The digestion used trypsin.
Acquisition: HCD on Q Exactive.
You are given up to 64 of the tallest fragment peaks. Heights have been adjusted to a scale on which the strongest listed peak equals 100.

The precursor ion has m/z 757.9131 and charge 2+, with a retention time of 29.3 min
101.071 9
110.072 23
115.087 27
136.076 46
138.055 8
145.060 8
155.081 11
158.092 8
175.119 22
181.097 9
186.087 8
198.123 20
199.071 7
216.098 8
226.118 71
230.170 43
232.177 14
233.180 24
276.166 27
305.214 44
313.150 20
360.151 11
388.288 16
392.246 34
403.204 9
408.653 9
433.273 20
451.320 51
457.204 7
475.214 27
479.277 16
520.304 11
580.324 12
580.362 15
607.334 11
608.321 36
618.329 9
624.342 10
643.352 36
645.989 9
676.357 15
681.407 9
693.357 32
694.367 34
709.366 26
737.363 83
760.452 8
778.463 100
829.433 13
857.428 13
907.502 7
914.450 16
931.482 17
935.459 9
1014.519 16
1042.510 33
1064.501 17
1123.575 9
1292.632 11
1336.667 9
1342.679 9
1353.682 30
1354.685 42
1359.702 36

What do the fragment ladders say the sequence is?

Given a precursor m/z of 757.9131 and a charge of 2+, the neutral mass equals 1513.812 Da.

The y series goes from the C-terminus, and its starting value is water plus a proton (19.018):
y1 451.320: +432.302 = K(+304.21)
y2 580.362: +129.042 = E
y3 681.407: +101.045 = T
y4 778.463: +97.056 = P
y5 907.502: +129.039 = E
y7 1123.575: +216.073 = a gap consistent with D + T, or E + S
Step from the last y ion to MH+: 391.24 = S with the terminal +304.21

b series, N-terminal residue first, counted from a proton (1.007):
b1 392.246: +391.239 = S with the terminal +304.21
b2 479.277: +87.031 = S
b3 608.321: +129.044 = E
b4 737.363: +129.042 = E
b6 935.459: +198.096 = a gap consistent with P + T
b7 1064.501: +129.042 = E
Beyond the last b ion, up to the whole peptide (MH+, less water): 432.31 = K(+304.21)

We match the spectrum to [+304.2071]-SSEEPTEK[+304.2071], calculated mass 1513.812 Da.

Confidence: near certain
Peaks accounted for:
ion	m/z
tag ion	305.214
b1	392.246
y1	451.320
b2	479.277
a3	580.324
y2	580.362
b3	608.321
y3	681.407
a4	709.366
b4	737.363
y4-H2O	760.452
y4	778.463
y5	907.502
b6	935.459
b7	1064.501
y7	1123.575